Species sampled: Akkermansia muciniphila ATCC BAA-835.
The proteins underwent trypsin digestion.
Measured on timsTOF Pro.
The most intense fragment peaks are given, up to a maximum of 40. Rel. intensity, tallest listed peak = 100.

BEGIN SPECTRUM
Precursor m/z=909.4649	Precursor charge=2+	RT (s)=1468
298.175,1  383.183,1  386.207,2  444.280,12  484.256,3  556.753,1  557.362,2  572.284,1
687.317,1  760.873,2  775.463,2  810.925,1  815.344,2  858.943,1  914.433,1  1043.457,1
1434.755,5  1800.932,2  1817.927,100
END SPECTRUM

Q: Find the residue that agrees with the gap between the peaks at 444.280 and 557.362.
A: The gap is 113.082, which matches leucine or isoleucine (L/I), residue mass 113.084.

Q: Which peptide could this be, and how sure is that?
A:
- TPVWSDEVEAFIPISK (99%)

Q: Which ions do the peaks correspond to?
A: {"298.175": "b3", "444.280": "y4", "484.256": "b4", "557.362": "y5", "760.873": "y13²⁺", "775.463": "y7", "815.344": "b7", "858.943": "y15²⁺", "914.433": "b8", "1043.457": "b9", "1817.927": "precursor"}

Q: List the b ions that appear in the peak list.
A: b3, b4, b7, b8 and b9.

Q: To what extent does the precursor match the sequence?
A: Calculated m/z: 909.4696; error: -5.2 ppm.

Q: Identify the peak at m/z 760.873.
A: For m/z 760.873, the assignment is y13²⁺: the last 13 residues (WSDEVEAFIPISK), charge 2+.